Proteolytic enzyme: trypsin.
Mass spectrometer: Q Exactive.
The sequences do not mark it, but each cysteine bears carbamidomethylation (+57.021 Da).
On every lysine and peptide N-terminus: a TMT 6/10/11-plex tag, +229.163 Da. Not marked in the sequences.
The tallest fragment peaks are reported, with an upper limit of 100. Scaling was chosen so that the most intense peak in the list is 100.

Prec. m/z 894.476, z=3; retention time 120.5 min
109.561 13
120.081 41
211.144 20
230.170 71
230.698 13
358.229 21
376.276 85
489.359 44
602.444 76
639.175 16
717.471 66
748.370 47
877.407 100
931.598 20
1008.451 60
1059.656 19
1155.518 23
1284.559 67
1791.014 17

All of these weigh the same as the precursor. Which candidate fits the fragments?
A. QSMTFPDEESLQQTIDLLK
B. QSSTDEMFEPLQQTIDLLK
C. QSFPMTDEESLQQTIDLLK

Choose B, QSSTDEMFEPLQQTIDLLK. For the b and y ions, the match counts are 7 for A, 12 for B and 7 for C.

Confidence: 90%
Assignments: y1 at 376.276 | y2 at 489.359 | y3 at 602.444 | y4 at 717.471 | y6 at 931.598 | y7 at 1059.656 | b1 at 358.229 | b5 at 748.370 | b6 at 877.407 | b7 at 1008.451 | b8 at 1155.518 | b9 at 1284.559 | internal-PL at 211.144 | immonium F at 120.081 | intact tag at 230.170